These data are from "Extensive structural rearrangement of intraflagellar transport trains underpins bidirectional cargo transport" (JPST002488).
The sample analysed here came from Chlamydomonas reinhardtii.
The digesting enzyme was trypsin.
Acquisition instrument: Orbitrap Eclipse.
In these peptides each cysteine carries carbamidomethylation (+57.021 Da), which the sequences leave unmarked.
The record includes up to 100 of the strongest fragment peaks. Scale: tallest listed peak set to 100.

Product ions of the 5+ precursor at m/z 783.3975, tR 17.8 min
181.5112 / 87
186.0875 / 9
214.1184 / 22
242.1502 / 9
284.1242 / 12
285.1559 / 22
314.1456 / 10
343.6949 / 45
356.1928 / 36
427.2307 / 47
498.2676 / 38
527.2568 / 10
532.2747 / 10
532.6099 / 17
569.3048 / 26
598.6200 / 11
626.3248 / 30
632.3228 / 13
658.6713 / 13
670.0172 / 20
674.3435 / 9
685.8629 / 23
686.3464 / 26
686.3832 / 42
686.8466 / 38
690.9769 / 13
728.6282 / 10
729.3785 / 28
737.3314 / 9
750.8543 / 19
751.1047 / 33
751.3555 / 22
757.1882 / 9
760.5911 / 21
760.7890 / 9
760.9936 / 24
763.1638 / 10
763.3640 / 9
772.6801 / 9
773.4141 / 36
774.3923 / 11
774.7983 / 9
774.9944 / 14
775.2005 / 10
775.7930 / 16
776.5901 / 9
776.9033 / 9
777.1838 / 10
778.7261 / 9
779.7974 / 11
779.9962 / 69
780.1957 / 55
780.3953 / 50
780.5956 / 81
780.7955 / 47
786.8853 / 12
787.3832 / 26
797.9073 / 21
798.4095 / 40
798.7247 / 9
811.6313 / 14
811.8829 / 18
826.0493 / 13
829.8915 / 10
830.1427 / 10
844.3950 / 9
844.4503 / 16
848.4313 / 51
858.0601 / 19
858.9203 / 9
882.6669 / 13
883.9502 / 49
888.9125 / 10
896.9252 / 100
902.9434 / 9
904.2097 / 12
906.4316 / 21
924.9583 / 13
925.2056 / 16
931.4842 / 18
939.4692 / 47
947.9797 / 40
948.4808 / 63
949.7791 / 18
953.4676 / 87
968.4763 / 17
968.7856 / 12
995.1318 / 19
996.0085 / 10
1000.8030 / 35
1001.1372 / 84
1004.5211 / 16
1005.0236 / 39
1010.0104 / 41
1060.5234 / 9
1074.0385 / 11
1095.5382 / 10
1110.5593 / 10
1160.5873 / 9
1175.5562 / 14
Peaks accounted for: y6+ at 626.3248, y11+ at 1160.5873, y13++ +PL at 685.8629, y14++ +S at 729.3785, y15++ +H at 797.9073, y15+++ at 532.2747, y16++ +T at 848.4313, y17++ +A at 883.9502, y18++ +Q at 947.9797, y18+++ at 632.3228, y19++ +I at 1004.5211, y19+++ at 670.0172, b12++ at 686.3464, b14++ +SN at 786.8853, b16++ +YG at 896.9252, b17++ +I at 953.4676, b18++ +I at 1010.0104, b19++ +Q at 1074.0385, y18-NH3++ at 939.4692, y19-NH3++ at 996.0085, precursor-H2O^5 at 779.7974, precursor-NH3^5 at 779.9962, y15+++ 13C at 532.6099, b12++ 13C at 686.8466, precursor-NH3^5 13C at 780.1957, precursor-NH3^5 13C2 at 780.3953, precursor-NH3^5 13C3 at 780.5956, y15++ 13C at 798.4095, y18++ 13C at 948.4808
Peptide matches: {"DAVGRPMRYPLDSNYGIIQATHSPLRGYSAPNNGPK": "high, 90%"}
PTMs: none
Intensity explained: 44%
Backbone bonds with an ion: 12 of 35
Measured neutral mass: 3911.951 Da
Order not fixed by the main ion series: D1-D12, S13-N14, Y15-G16, P24-L25, R26-A30, P31-K36